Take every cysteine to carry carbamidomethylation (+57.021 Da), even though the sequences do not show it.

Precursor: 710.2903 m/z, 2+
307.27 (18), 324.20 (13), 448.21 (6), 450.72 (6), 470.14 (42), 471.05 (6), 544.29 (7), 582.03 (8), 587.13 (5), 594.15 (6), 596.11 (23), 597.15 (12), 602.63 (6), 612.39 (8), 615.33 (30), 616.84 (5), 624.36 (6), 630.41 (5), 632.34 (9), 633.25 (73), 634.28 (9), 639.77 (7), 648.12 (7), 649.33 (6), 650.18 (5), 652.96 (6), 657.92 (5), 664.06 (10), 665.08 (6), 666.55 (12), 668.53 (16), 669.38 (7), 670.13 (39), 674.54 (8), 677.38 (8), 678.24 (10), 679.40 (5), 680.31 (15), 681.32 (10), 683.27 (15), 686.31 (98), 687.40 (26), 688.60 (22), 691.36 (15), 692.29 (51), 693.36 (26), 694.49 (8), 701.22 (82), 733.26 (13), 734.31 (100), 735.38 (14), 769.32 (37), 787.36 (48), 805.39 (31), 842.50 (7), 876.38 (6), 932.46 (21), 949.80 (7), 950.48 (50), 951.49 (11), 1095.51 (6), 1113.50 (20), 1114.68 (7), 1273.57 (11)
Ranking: {"VEAEDAATYYCQ": "99%"}
Elemental formula: C60H86N14O24S
Calculated monoisotopic mass: 1418.5660 Da
Error: +0.0 ppm
Intensity explained: 62%
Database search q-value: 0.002
Observed mass: 1418.566 Da
Specificity: one end was not made by the enzyme
Residues the ladder does not order: V1-D5
Annotated peaks: 307.27 is y2 +CQ | 470.14 is y3 +Y | 633.25 is y4 +Y | 734.31 is y5 +T | 805.39 is y6 +A | 876.38 is y7 +A | 544.29 is b5 | 615.33 is b6 +A | 686.31 is b7 +A | 787.36 is b8 +T | 950.48 is b9 +Y | 1113.50 is b10 +Y | 1273.57 is b11 +C | 769.32 is b8-18 | 932.46 is b9-18 | 1095.51 is b10-18 | 701.22 is p-18^2+ | 471.05 is y3 isotope | 634.28 is y4 isotope | 687.40 is b7 isotope | 735.38 is y5 isotope | 951.49 is b9 isotope | 1114.68 is b10 isotope

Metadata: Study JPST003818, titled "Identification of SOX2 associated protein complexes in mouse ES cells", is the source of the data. Organism(s): Mus musculus. Recorded for this sample: strain: E14 embryonic stem cells; material: whole-cell extract; genotype: stable expression of Flag-HA-tagged SOX2; treatment: pull-down bait: Flag-HA-SOX2; extract: tandem affinity purification (anti-Flag M2, anti-HA), SDS-PAGE gel band. Protease: trypsin. Acquisition instrument: LTQ Orbitrap Velos Pro. Fragment m/z values are accurate only to about 0.5.